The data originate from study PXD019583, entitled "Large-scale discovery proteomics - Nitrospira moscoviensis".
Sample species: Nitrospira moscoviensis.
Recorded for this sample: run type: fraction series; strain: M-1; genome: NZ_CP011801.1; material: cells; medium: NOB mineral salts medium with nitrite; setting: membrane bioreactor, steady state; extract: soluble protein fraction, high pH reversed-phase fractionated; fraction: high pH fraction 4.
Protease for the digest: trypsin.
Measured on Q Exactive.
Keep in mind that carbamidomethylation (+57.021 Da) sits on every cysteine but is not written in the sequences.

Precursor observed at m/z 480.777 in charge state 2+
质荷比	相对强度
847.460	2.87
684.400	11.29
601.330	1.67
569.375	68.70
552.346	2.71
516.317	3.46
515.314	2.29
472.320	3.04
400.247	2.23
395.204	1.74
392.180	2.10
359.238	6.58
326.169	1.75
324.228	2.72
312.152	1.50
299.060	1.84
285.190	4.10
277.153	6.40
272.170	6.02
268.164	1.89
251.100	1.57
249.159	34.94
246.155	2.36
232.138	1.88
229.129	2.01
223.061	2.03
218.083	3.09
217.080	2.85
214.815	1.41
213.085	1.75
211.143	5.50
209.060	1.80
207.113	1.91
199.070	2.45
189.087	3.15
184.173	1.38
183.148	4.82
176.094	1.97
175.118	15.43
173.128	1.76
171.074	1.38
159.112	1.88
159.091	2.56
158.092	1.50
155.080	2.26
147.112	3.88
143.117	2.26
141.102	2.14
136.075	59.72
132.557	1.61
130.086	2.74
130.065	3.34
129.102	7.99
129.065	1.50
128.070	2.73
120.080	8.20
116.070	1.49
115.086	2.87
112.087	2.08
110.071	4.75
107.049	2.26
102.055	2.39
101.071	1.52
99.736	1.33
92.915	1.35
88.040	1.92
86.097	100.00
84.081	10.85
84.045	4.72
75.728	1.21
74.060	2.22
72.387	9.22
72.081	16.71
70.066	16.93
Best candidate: LYDPLLAR
Match confidence: confident
Molecular formula: C45H73N11O12 | Cleavages seen: 7 of 7 | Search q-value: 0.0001 | Order not shown by the fragments: none
What each peak is: 70.066 (P immonium), 86.097 (L/I immonium), 88.040 (D immonium), 112.087 (R-NH3 immonium), 136.075 (Y immonium), 158.092 (y1-NH3), 175.118 (y1), 183.148 (PL-CO internal), 211.143 (PL internal), 213.085 (DP internal), 229.129 (y2-NH3), 246.155 (y2), 249.159 (a2), 277.153 (b2), 285.190 (y5++), 324.228 (PLL internal), 326.169 (DPL internal), 359.238 (y3), 392.180 (b3), 472.320 (y4), 552.346 (y5-NH3), 569.375 (y5), 684.400 (y6), 847.460 (y7)